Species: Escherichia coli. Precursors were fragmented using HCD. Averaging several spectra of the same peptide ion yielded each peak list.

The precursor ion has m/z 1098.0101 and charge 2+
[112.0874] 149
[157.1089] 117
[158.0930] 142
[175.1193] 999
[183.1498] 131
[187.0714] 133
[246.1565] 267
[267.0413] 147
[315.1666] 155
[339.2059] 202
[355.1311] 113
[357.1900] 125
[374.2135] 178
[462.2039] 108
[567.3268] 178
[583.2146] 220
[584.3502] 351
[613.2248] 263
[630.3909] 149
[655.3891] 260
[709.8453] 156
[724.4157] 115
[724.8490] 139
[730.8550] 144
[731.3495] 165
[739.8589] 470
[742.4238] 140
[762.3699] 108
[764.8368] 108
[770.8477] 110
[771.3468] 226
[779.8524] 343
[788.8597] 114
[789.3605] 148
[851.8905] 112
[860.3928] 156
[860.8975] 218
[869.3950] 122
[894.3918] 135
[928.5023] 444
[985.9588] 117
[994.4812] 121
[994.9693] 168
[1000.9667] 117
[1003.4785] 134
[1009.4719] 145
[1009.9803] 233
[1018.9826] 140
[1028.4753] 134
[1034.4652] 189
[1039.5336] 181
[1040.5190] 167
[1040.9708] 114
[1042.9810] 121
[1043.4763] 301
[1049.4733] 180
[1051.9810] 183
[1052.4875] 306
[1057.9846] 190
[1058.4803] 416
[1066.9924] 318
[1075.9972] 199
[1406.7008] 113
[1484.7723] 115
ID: DALNSGDTAALAEWSAPIQAR with a potassium ion in place of a proton (+37.956 Da); the site is not settled
Estimated confidence: firm
Competing matches: none
Protein: 5-methyltetrahydropteroyltriglutamate--homocysteine methyltransferase (metE, P25665)
Location: 361-381
Annotated peaks:
175.1193  y1+
246.1565  y2+
374.2135  y3+
584.3502  y5+
655.3891  y6+
742.4238  y7+
928.5023  y8+
1484.7723  y14+
187.0714  b2+
157.1089  y1-H2O+
158.0930  y1-NH3+
357.1900  y3-NH3+
567.3268  y5-NH3+
724.4157  y7-H2O+
1039.5336  y9-H2O+
315.1666  int. LNS
339.2059  int. PIQ
112.0874  imm. R-NH3